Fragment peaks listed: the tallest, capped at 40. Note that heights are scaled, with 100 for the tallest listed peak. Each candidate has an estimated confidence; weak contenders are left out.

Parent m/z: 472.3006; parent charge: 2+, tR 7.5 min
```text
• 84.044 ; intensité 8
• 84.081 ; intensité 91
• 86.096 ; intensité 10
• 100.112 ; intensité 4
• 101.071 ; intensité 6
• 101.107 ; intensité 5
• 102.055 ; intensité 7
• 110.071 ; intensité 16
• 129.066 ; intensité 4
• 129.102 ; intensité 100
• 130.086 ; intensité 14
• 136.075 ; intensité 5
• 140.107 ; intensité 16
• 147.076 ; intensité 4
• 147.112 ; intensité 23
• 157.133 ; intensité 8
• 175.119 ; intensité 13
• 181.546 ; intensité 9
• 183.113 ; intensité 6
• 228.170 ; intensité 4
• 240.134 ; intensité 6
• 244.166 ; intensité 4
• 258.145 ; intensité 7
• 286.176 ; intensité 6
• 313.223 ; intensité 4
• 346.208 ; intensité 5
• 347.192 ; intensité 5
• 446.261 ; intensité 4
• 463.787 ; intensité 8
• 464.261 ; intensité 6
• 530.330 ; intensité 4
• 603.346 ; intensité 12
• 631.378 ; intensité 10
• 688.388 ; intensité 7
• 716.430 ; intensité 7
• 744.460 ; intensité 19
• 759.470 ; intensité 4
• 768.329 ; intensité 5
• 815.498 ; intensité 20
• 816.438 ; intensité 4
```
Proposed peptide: KAITK[Propionyl]AQK
Assignment confidence: good
Calculated monoisotopic mass: 942.5862 Da | Error: +0.5 ppm | Matched intensity: 69% | Bond coverage: 6 of 7 | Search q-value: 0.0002 | Precursor neutral mass: 942.587 Da | Residues the ladder does not order: A6-Q7
Peak annotations: imm. Q-NH3 at 84.044 | imm. K-NH3 at 84.081 | imm. L/I at 86.096 | imm. Q at 101.071 | a1 at 101.107 | y1-H2O at 129.102 | y1-NH3 at 130.086 | y1 at 147.112 | b2-NH3 at 183.113 | y2-NH3 at 258.145 | int AIT at 286.176 | b3 at 313.223 | y3 at 346.208 | precursor-NH3^2+ at 463.787 | y4 at 530.330 | y5 at 631.378 | y6 at 744.460 | y7 at 815.498

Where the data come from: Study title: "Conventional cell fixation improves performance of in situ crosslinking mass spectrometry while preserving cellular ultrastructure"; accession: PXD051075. Organisms in this study: Escherichia coli and Homo sapiens. The sample: strain: A549; material: cells; treatment: 4% formaldehyde fixation; dose: 1 mM labeling reagent; time: 30 min labeling; medium: Ham's F-12K with 10% FBS. Protease: trypsin. The instrument was Orbitrap Eclipse, and the fragmentation method was HCD.